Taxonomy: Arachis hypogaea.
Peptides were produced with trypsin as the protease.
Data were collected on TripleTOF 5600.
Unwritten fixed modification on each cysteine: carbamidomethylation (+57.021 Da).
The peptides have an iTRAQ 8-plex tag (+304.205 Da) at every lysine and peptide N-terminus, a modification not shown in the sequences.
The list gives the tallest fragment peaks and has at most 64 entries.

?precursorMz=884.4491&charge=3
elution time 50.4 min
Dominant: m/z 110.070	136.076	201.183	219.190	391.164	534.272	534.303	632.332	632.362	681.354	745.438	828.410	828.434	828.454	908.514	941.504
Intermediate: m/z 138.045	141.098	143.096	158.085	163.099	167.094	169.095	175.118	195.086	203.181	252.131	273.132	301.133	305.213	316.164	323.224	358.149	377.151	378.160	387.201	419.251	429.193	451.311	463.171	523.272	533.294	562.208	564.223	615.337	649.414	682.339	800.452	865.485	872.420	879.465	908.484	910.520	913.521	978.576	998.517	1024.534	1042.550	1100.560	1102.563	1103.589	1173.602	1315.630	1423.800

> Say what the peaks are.
y1 +R (175.118) | y6 (632.362) | y7 +I (745.438) | y8 +Y (908.484) | y9++ +H (523.272) | y10 +G (1102.563) | y11 +A (1173.602) | b1 +N (419.251) | b2 +D (534.272) | b3 +F (681.354) | b4 +F (828.410) | b5 +I (941.504) | b6 +T (1042.550) | b9 +GES (1315.630) | b13++ (872.420) | b6-H2O (1024.534) | internal PAF (316.164) | internal GHY (358.149) | internal PAFA (387.201) | immonium H (110.070) | immonium Y (136.076) | whole tag (305.213)

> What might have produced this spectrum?
1) NDFFITGESYAGHYIPAFAAR (very high)

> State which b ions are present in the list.
b1, b2, b3, b4, b5, b6, b9 and b13.

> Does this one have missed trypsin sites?
No, none.

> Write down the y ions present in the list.
y1, y6, y7, y8, y9, y10 and y11.

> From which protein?
Carboxypeptidase (Ahy_A02g007846, A0A445EDI6), residues 219 to 239; the same sequence is also encoded elsewhere (other genes: 1).